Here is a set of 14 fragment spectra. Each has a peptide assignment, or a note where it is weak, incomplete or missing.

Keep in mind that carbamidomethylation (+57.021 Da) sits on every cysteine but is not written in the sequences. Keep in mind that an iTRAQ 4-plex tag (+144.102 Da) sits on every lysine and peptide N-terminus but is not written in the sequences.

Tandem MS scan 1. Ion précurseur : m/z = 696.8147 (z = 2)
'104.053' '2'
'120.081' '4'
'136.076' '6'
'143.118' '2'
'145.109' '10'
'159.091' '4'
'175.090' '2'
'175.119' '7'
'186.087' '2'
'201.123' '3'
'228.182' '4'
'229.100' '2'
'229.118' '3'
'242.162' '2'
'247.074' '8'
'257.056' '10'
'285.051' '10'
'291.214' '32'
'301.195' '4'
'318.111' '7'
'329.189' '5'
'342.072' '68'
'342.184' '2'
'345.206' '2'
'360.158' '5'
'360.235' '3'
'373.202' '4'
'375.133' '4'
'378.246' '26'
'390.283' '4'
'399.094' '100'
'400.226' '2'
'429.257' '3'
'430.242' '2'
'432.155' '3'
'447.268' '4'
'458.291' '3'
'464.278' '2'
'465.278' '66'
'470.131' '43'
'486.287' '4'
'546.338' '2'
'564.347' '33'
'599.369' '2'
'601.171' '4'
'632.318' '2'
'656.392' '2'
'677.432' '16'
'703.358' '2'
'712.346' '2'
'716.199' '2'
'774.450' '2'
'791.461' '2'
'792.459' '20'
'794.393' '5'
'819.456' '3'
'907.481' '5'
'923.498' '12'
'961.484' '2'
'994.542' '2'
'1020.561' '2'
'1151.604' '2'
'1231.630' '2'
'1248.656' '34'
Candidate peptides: no peptide assigned

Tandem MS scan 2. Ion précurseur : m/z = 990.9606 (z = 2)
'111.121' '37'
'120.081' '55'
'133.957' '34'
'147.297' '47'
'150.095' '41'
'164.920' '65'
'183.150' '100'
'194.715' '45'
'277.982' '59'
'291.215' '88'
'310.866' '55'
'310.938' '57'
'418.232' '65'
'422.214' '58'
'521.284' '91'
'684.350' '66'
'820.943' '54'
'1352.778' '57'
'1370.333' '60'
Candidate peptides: not identified

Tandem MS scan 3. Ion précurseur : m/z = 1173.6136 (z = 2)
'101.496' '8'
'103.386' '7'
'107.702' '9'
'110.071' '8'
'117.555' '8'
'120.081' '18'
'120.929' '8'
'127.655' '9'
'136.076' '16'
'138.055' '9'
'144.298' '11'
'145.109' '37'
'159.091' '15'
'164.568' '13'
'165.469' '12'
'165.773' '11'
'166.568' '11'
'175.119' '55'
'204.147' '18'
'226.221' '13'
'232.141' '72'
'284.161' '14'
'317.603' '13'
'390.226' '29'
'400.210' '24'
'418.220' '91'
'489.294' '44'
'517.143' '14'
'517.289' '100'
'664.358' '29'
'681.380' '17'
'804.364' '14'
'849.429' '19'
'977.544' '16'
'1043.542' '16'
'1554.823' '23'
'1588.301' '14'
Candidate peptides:
#1 SWVFQGYSLTGPSVYELIR: 90%
Mods: only the fixed ones | Order not fixed by the main ion series: Y7-I18
Peak assignments: {"F immonium": 120.081, "Y immonium": 136.076, "whole tag": 145.109, "W immonium": 159.091, "y1": 175.119, "a1": 204.147, "b1": 232.141, "int. PSV": 284.161, "a2": 390.226, "b2-H2O": 400.210, "b2": 418.220, "a3": 489.294, "b3": 517.289, "b4": 664.358, "b6": 849.429, "y14": 1554.823}

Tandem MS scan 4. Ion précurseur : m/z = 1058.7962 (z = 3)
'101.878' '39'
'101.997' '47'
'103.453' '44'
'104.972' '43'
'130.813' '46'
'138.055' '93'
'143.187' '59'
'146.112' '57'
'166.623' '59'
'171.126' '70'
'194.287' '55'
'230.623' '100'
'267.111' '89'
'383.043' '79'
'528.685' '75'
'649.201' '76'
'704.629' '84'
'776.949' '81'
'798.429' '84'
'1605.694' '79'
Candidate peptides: unidentified

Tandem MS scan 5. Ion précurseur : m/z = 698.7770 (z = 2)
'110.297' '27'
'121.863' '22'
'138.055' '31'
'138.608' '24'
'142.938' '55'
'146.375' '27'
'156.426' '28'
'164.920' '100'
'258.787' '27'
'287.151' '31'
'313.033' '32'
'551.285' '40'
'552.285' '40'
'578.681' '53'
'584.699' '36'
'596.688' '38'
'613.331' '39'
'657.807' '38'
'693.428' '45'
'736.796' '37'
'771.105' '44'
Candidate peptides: none found

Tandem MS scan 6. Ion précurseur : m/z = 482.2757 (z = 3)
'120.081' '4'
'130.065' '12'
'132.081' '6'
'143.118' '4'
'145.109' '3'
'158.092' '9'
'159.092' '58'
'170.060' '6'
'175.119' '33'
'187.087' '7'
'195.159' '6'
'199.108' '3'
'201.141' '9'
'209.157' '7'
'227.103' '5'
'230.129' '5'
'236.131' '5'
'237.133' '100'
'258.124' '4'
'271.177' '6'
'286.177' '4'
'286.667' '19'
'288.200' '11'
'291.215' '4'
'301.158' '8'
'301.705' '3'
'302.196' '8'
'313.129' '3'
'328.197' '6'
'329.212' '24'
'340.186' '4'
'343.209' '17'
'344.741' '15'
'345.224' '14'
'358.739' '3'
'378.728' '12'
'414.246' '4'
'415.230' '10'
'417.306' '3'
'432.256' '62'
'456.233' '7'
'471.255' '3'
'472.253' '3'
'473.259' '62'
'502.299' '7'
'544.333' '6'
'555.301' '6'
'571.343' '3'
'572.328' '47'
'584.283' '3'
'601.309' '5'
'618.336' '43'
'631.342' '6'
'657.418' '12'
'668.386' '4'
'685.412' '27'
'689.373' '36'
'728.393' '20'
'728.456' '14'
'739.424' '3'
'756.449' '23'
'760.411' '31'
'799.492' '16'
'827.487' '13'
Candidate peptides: no reliable match

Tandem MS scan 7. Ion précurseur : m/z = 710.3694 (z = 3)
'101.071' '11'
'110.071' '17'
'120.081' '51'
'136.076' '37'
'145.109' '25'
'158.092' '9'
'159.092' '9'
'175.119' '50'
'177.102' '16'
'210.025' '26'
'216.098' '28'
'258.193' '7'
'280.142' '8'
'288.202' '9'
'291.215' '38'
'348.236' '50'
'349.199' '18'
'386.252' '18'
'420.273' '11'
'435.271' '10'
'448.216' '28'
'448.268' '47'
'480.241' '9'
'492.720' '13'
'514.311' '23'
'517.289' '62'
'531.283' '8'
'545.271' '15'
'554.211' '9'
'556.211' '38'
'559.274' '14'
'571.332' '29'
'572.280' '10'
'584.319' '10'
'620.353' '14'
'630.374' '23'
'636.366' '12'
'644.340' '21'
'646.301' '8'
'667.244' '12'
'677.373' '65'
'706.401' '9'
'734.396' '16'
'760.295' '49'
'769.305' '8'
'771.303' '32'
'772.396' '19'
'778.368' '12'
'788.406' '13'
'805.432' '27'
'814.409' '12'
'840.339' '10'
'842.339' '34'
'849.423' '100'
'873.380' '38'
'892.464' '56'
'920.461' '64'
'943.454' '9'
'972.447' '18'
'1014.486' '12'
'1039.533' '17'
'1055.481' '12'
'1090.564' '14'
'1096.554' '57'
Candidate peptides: not identified

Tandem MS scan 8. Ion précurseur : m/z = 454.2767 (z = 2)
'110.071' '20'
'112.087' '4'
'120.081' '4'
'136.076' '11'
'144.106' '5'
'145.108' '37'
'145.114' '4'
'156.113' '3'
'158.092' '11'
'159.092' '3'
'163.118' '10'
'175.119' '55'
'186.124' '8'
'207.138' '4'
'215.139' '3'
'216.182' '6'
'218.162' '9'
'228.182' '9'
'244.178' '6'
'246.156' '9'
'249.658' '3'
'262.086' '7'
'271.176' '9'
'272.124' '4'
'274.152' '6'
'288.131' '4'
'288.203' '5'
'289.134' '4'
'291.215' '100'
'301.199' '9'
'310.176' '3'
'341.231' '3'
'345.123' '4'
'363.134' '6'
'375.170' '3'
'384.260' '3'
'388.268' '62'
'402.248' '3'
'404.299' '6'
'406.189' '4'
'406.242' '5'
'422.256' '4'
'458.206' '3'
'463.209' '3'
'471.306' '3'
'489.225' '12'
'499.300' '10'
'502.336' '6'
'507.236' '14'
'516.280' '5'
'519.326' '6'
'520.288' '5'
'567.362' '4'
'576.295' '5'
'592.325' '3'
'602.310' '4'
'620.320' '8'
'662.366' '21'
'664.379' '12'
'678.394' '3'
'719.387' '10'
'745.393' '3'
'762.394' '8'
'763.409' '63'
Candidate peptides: not identified

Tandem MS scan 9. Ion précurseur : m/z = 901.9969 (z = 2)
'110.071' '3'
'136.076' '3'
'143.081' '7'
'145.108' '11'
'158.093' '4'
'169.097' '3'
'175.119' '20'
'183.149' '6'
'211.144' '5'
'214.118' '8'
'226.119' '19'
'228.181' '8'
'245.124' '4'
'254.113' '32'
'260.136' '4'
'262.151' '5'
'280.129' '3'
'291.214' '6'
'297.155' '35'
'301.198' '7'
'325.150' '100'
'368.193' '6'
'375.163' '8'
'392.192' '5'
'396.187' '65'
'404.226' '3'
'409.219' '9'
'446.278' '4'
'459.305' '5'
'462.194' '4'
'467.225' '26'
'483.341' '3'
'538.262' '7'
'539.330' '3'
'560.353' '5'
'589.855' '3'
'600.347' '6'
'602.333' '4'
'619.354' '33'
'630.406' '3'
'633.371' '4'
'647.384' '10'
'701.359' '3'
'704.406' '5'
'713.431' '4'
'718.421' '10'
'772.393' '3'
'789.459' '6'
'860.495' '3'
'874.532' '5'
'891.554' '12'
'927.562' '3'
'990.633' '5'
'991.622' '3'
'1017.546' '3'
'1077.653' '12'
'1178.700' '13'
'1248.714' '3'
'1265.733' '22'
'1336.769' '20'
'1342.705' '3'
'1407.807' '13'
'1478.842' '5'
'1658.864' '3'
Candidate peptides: unidentified

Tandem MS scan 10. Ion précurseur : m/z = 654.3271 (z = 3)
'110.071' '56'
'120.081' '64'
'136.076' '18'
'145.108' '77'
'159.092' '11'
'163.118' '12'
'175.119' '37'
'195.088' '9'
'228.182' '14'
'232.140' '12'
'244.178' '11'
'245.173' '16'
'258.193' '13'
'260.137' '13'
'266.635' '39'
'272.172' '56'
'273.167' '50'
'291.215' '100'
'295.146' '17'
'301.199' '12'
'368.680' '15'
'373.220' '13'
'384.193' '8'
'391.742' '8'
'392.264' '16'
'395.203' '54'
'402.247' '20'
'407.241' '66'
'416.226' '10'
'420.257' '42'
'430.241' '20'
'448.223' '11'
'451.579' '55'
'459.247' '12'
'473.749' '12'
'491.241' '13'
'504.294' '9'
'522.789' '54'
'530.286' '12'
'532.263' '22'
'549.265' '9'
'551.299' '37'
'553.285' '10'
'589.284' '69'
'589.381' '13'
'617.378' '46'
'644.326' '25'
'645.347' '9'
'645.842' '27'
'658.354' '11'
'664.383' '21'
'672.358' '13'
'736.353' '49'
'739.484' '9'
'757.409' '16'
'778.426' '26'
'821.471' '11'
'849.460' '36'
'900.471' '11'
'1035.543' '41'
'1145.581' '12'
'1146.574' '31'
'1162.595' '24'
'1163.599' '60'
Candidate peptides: no peptide assigned

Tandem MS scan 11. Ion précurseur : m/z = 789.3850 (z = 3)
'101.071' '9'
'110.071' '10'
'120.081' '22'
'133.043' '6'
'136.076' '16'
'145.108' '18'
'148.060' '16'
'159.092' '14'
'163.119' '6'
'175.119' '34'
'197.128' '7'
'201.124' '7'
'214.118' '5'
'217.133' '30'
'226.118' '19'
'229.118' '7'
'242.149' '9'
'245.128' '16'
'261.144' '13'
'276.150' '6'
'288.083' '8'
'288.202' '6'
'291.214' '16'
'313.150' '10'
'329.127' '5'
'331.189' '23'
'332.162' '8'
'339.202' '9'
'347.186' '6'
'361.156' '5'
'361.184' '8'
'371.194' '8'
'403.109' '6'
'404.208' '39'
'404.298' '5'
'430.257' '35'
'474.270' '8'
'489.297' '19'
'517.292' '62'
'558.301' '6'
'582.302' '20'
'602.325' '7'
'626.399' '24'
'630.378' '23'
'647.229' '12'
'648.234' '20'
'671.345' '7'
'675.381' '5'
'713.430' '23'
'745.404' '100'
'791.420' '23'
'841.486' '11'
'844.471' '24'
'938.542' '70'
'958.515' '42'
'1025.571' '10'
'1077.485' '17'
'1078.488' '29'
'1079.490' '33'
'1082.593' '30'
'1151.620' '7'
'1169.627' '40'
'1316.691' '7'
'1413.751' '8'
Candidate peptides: unknown

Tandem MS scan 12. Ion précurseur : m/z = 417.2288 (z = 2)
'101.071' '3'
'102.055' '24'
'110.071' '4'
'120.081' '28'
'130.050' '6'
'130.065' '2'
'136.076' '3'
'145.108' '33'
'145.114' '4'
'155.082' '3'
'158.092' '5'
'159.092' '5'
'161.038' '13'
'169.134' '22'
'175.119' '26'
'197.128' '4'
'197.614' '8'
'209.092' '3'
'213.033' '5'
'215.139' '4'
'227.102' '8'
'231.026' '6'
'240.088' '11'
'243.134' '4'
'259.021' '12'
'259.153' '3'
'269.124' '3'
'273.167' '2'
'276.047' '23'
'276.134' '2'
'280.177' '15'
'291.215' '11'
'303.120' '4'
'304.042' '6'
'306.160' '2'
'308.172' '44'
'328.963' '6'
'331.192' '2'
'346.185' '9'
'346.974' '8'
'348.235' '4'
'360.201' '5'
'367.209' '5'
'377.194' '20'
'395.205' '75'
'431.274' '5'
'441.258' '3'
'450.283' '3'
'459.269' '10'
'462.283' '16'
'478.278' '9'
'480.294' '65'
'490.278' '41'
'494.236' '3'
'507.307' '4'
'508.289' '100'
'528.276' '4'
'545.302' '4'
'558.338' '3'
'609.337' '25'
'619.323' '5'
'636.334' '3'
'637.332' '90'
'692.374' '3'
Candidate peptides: none found

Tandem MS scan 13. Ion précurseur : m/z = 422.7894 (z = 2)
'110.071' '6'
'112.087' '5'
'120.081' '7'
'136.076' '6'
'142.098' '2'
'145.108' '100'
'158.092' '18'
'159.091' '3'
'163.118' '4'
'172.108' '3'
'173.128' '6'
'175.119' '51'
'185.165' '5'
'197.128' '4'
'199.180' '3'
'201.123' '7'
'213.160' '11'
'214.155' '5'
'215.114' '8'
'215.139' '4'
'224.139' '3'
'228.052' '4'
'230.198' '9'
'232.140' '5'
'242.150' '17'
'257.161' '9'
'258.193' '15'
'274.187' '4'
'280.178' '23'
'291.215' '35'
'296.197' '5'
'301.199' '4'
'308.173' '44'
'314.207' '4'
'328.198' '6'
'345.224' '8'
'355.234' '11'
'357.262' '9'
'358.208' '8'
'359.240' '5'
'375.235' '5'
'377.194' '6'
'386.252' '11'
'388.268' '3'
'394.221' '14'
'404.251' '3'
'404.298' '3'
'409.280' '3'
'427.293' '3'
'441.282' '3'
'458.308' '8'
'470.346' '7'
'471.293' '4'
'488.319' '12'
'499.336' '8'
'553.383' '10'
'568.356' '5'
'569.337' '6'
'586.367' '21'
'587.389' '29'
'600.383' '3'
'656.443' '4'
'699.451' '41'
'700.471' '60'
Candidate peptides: unknown

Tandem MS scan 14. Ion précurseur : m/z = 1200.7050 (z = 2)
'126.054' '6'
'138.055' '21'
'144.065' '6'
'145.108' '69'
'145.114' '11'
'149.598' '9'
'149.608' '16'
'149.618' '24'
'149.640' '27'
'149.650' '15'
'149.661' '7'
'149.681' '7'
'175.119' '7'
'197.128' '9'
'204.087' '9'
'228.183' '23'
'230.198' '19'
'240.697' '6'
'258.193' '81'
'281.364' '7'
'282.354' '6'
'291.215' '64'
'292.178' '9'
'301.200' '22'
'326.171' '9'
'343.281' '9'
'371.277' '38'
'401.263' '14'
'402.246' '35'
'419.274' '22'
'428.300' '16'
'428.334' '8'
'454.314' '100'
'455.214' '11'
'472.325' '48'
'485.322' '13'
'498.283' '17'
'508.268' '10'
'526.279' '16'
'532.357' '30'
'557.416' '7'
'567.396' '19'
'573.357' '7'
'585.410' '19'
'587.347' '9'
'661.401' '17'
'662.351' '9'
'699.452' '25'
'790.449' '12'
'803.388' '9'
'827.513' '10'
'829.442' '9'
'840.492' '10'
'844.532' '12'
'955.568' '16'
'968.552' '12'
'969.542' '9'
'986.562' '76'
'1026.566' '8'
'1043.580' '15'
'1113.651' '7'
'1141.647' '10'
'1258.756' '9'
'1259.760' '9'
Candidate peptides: no reliable match

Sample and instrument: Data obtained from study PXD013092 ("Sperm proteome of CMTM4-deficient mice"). Species: Mus musculus. The sample: material: sperm; itraq mix: Cmtm4 knockout and wild type. Enzyme: trypsin. Note that the instrument was Q Exactive.